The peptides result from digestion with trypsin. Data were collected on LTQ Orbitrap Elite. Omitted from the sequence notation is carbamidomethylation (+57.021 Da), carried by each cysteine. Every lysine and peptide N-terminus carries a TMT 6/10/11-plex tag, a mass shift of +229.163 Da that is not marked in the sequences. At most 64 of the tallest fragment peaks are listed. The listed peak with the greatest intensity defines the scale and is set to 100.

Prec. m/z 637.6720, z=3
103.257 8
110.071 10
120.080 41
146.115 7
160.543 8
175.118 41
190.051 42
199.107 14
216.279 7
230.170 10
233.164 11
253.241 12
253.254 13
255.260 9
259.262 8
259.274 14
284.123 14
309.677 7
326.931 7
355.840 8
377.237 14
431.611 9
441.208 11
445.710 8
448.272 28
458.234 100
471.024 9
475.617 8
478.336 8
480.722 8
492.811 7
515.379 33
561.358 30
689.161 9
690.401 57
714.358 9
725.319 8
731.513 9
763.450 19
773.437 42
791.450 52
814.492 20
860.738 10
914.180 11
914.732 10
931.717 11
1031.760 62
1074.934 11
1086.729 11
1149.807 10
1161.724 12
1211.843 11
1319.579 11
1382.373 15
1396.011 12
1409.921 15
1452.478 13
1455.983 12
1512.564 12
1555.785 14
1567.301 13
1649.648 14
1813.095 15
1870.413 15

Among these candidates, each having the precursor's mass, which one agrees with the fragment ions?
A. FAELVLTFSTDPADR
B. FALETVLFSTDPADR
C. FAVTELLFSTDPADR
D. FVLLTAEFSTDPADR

B fits best.

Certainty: confident, 99%
Ions assigned: 175.118 y1, 458.234 y4, 377.237 b1, 448.272 b2, 561.358 b3, 690.401 b4, 791.450 b5, 441.208 y4-NH3, 773.437 b5-H2O, 763.450 a5, 284.123 internal DPA, 120.080 imm. F, 230.170 cleaved tag